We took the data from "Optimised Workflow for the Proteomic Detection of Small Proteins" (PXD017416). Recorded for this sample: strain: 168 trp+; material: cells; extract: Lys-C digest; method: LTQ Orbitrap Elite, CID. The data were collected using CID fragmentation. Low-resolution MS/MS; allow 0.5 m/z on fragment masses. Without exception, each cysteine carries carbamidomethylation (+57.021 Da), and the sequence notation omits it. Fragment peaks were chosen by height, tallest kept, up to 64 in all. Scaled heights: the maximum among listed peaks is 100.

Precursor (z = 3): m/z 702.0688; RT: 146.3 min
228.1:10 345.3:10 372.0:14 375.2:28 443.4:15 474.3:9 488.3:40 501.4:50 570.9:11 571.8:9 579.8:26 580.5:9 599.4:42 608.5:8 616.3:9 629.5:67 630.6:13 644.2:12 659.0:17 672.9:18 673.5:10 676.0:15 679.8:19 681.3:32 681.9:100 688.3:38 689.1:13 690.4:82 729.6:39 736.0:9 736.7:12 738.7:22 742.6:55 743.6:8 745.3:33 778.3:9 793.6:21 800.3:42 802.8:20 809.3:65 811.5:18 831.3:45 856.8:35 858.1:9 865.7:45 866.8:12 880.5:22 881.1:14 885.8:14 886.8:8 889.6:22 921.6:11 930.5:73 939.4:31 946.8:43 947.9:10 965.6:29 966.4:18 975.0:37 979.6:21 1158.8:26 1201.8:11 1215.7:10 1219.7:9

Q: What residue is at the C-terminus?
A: K = lysine.

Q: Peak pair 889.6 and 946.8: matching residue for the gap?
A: Between the peaks lies a gap of 57.2, matching glycine (G), for which the residue mass is 57.0.

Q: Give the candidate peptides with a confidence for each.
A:
1. [Carbamyl]-IAFLQLRDGTGFIQGVVVK (probable, 85%)

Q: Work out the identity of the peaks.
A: 681.9 is b12^2, 930.5 is b17^2, 629.5 is y6, 809.3 is y15^2, 742.6 is y7, 501.4 is y5, 865.7 is y16^2, 831.3 is b15^2, 946.8 is y9, 599.4 is b11-18^2 or b5-17, 488.3 is b4, 729.6 is b6 or b13-18^2, 688.3 is y13^2, 975.0 is y18^2, 745.3 is y14^2, 939.4 is y17^2, 375.2 is b3, 1158.8 is b10, 579.8 is b10^2, 880.5 is b16^2, 889.6 is y8, 738.7 is b13^2, 793.6 is b14-18^2, 979.6 is b18^2, 802.8 is b14^2, 672.9 is b12-18^2, 443.4 is b7^2, 885.8 is b7, 372.0 is y7^2, 630.6 is y6 isotope, 570.9 is b10-18^2, 228.1 is b2, 947.9 is y9 isotope, 1215.7 is b11, 345.3 is y3, 616.3 is b5, 1219.7 is y12, 608.5 is b11^2, 886.8 is b7 isotope, 743.6 is y7 isotope

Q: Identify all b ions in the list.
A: b2, b3, b4, b5, b7, b10, b11, b12, b13, b14, b15, b16, b17 and b18.

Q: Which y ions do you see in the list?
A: y3, y5, y6, y7, y8, y9, y12, y13, y14, y15, y16, y17 and y18.

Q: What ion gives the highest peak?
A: Peak m/z 681.9 -> b12^2: the first 12 residues (IAFLQLRDGTGF), charge 2+.

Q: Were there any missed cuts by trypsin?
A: The chain stayed uncut after R7, which makes 1.